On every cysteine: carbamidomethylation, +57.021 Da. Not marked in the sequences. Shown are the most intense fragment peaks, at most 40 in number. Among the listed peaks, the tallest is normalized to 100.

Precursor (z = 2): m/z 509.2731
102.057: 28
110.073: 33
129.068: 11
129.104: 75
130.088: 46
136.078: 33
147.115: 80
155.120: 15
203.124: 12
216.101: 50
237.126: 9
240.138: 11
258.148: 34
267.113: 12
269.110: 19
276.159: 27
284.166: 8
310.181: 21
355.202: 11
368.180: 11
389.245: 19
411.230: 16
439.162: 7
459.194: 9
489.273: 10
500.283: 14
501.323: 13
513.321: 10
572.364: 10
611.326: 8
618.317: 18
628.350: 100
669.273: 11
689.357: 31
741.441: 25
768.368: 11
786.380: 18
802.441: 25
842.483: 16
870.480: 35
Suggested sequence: TNLAENVEK (confidence 99%)
Calculated monoisotopic mass: 1016.5138 Da
Precursor mass error: +17.5 ppm
Cleavages seen: 6 of 8
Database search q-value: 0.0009
Neutral mass: 1016.532 Da
Order not shown by the fragments: T1-N2, N6-V7
Assignments: 147.115 (y1); 276.159 (y2); 489.273 (y4); 618.317 (y5); 689.357 (y6); 802.441 (y7); 216.101 (b2); 129.104 (y1-H2O); 130.088 (y1-NH3); 258.148 (y2-H2O); 102.057 (immonium E)
Likely co-fragmented peptide: RGTVVDIEK, 2+, precursor 508.80. Ions: 389.245 (y3); 513.321 (b5); 628.350 (b6); 741.441 (b7); 870.480 (b8)

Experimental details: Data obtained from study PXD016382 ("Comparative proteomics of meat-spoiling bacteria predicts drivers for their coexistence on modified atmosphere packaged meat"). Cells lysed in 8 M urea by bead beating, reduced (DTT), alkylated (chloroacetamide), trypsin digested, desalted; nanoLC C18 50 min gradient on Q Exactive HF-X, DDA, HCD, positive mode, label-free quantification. Recorded for this sample: material: bacterial cells; medium: meat simulation medium; time: exponential growth phase. Digestion protease: trypsin. MS/MS on Q Exactive HF-X, fragmentation by HCD.